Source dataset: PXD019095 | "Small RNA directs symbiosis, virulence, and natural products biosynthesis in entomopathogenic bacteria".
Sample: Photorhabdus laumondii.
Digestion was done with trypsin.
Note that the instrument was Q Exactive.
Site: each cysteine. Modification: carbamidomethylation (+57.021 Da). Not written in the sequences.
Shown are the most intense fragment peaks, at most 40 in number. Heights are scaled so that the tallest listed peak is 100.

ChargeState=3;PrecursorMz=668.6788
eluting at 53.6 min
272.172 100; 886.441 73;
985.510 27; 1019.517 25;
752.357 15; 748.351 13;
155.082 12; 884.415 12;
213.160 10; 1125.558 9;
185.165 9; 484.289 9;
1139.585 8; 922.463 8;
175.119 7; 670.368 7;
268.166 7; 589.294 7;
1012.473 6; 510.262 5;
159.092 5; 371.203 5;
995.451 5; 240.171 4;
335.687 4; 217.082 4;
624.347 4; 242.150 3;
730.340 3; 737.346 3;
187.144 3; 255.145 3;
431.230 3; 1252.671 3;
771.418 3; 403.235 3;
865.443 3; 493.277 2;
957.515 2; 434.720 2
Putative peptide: RVDIWTDVPGIYTTDPR (very strong, 99%)
Molecular formula: C90H138N24O28
Calculated mass: 2003.0112 Da
Share of listed intensity explained: 80%
Species: Photorhabdus laumondii
Residues whose order the peaks leave open: R1-D3, T13-D15
Annotation:
ion	m/z
internal PG	155.082
immonium W	159.092
y1	175.119
internal TD	217.082
y2-17	255.145
internal PGI	268.166
y2	272.172
b5^2+	335.687
b3	371.203
internal PGIY	431.230
b7-18^2+	434.720
b4	484.289
y9^2+	510.262
y5	589.294
b5	670.368
y6	752.357
b6	771.418
y7	865.443
b7	886.441
y8	922.463
a8	957.515
b8	985.510
y9	1019.517
b10	1139.585
b11	1252.671